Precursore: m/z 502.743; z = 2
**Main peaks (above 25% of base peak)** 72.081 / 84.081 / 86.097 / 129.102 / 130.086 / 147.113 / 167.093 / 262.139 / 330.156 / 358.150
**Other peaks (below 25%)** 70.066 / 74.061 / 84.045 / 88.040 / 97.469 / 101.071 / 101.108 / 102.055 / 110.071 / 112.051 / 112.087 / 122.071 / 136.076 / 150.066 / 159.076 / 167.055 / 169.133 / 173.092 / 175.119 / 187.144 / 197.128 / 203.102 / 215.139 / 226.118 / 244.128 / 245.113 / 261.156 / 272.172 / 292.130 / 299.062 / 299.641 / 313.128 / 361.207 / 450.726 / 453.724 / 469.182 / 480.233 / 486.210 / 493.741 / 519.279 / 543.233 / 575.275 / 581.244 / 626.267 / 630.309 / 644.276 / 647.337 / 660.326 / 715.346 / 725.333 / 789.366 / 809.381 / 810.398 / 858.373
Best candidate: (+57.02)-HYQGTVDK
Estimated confidence: 45%
Lower-ranked matches: H(+57.02)YQGTVDK (45%)
The fragments leave the site open.
Protein: Syntaxin-binding protein 1 (Stxbp1, O08599) | Precursor neutral mass: 1003.471 Da
Fragment matches (best match): 72.08: Imm-V; 74.06: Imm-T; 84.05: Imm-Q-NH3; 84.08: Imm-K-NH3; 88.04: Imm-D; 101.07: Imm-Q; 101.11: Imm-K; 110.07: Imm-H; 129.10: y1-H2O; 130.09: y1-NH3; 136.08: Imm-Y; 147.11: y1; 159.08: internal GT; 167.09: a1; 244.13: y2-H2O; 245.11: y2-NH3; 262.14: y2; 292.13: internal YQ; 330.16: a2; 358.15: b2; 361.21: y3; 469.18: b3-NH3; 486.21: b3; 493.74: prec-H2O++; 519.28: y5; 543.23: b4; 626.27: b5-H2O; 630.31: y6-NH3; 644.28: b5; 647.34: y6; 725.33: b6-H2O; 810.40: y7; 858.37: b7

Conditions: The analysed material came from Mus musculus. Sample conditions: genotype: wild type. For digestion, trypsin was used. MS/MS on Q Exactive Plus, fragmentation by HCD.